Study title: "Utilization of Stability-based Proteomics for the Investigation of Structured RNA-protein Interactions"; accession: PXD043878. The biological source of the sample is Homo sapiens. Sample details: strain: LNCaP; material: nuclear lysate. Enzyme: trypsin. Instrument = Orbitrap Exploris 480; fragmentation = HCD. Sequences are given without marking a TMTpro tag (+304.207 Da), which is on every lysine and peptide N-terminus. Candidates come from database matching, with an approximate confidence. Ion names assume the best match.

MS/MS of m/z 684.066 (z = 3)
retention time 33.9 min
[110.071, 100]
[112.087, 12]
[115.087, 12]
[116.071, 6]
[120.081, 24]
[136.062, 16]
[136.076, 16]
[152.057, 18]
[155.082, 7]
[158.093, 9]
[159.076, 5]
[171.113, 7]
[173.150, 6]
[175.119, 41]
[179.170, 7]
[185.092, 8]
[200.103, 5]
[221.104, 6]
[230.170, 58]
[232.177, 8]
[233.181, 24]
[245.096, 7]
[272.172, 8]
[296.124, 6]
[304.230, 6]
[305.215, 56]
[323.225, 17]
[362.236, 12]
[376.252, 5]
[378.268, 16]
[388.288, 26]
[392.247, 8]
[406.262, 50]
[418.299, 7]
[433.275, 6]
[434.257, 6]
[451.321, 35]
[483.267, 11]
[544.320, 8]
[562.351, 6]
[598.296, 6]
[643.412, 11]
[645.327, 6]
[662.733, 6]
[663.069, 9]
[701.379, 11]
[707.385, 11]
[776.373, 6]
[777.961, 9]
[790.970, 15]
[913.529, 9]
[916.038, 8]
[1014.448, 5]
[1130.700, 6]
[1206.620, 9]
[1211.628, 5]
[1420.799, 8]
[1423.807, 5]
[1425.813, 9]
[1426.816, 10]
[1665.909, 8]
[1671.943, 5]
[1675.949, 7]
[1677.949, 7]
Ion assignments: 451.321 -> y(1)+ +K, 643.412 -> y(6)++, 406.262 -> b(1)+ +T, 701.379 -> b(4)-CH4SO+, 378.268 -> a(1)+, 662.733 -> precursor-CH4SO+++, 305.215 -> intact tag, 663.069 -> precursor-CH4SO+++ isotope
Candidate peptides:
- TPM[Oxidation]DMGTIKK: fair, 65%
- TPMDM[Oxidation]GTIKK: speculative, 5%
Measured neutral mass: 2049.176 Da